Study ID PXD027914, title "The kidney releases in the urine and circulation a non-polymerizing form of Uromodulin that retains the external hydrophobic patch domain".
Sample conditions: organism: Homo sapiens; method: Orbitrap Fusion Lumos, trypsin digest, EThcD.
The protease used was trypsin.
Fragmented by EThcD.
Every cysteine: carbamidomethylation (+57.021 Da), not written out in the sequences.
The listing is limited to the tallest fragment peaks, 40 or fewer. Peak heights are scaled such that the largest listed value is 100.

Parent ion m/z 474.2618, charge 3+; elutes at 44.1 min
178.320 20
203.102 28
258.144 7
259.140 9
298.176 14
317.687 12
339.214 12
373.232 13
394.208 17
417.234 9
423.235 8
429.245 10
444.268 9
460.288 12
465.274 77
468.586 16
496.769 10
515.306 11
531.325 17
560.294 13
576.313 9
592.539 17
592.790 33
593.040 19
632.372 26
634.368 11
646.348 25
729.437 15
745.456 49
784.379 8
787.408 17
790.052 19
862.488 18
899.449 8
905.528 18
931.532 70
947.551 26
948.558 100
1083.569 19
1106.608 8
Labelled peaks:
| m/z | ion |
|---|---|
| 429.245 | y4 |
| 576.313 | y5 |
| 787.408 | y7 |
| 394.208 | y7^2 |
| 560.294 | z5 |
| 899.449 | z8 |
| 1083.569 | z10 |
| 634.368 | b6 |
| 317.687 | b6^2 |
| 423.235 | b8^2 |
| 496.769 | b9^2 |
| 339.214 | c3 |
| 862.488 | c8 |
| 1106.608 | c10 |
| 646.348 | c12^2 |
| 468.586 | prec-17^3 |
Likeliest peptide: ALHAIQPNFPQGK
Match probability: 0.99
Formula: C65H101N19O17 | Precursor error: +0.9 ppm | Matched intensity: 26% | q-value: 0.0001 | Observed mass: 1419.764 Da
Likely also present: TTLTAALTR (2+, m/z 474.28): b2 203.102, b4 417.234, y4 460.288, y5 531.325, y6 632.372, y7 745.456